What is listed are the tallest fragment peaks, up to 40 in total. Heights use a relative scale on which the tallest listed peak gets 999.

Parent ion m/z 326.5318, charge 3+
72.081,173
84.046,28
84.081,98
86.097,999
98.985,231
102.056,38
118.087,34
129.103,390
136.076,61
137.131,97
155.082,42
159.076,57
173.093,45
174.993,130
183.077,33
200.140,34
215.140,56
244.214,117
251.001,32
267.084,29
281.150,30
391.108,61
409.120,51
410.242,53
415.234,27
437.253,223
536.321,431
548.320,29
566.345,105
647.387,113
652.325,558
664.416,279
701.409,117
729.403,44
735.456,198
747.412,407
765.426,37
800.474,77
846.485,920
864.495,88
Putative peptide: IEAKVRYV (near certain)
Theoretical neutral mass: 976.5706 Da; Bonds covered: 7 of 7; Residues whose order the peaks leave open: none
Labelled peaks: 72.081 -> immonium V, 84.046 -> immonium E-H2O, 84.081 -> immonium K-NH3, 86.097 -> immonium L/I, 102.056 -> immonium E, 118.087 -> y1, 136.076 -> immonium Y, 200.140 -> int(AK), 215.140 -> a2, 281.150 -> y2, 437.253 -> y3, 536.321 -> y4, 647.387 -> y5-NH3, 664.416 -> y5, 735.456 -> y6, 846.485 -> y7-H2O, 864.495 -> y7

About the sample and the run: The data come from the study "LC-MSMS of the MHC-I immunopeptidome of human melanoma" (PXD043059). Organism: Homo sapiens. Experimental condition: extract: MHC class I immunoprecipitated peptides. No enzymatic digestion preceded the measurement of these peptides. The instrument in this experiment was orbitrap.